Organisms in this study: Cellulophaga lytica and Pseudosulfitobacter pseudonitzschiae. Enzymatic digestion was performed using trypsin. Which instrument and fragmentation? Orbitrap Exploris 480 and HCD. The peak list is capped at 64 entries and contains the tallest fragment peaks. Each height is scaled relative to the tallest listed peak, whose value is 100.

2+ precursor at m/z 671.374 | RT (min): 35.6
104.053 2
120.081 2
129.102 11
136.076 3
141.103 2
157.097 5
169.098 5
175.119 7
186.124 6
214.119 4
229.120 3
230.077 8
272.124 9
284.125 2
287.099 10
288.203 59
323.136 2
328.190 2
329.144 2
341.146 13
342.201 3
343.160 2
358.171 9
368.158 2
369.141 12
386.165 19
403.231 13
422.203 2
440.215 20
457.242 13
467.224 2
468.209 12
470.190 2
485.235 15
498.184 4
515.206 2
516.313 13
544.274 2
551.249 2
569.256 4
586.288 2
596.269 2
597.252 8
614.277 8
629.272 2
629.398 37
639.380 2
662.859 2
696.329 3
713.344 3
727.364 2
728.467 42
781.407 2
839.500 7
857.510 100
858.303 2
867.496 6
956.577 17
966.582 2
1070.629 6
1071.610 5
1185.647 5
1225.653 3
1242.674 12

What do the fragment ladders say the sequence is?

The precursor is at m/z 671.374, its charge is 2+, and its neutral mass is 1340.733 Da.

y series, C-terminal end first, starting from the mass of water plus a proton (19.018):
y1 175.119: +156.101 = R
y2 288.203: +113.084 = L/I
y3 403.231: +115.028 = D
y4 516.313: +113.082 = L/I
y5 629.398: +113.085 = L/I
y6 728.467: +99.069 = V
y7 857.510: +129.043 = E
y8 956.577: +99.067 = V
y9 1070.629: +114.052 = N
y10 1185.647: +115.018 = D
y11 1242.674: +57.027 = G
From the last y ion up to MH+: 99.07 = V

Start at 1.007 (a proton) and follow the b series from the N-terminus:
b(n) 157.097: +156.090 = a gap (could be R, or G + V, in either order)
b(n) 272.124: +115.027 = D
b(n) 386.165: +114.041 = N
b(n) 485.235: +99.070 = V
b(n) 614.277: +129.042 = E
b(n) 713.344: +99.067 = V

Assigned peptide VGDNVEVLIDIR, theoretical mass 1340.730 Da. Caveat: nothing in these steps tells L from I.

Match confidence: very strong
Peak identities:
129.102	a2
157.097	b2
175.119	y1
186.124	internal NV-CO
214.119	internal NV
229.120	internal VE
230.077	internal DN
272.124	b3
287.099	internal GDN
288.203	y2
328.190	internal VEV
329.144	internal DNV
342.201	internal EVL
343.160	internal NVE
358.171	a4
368.158	b4-H2O
369.141	b4-NH3
386.165	b4
403.231	y3
457.242	a5
467.224	b5-H2O
468.209	b5-NH3
485.235	b5
516.313	y4
586.288	a6
596.269	b6-H2O
597.252	b6-NH3
614.277	b6
629.398	y5
662.859	parent-NH3(2+)
713.344	b7
728.467	y6
839.500	y7-H2O
857.510	y7
956.577	y8
1070.629	y9
1185.647	y10
1225.653	y11-NH3
1242.674	y11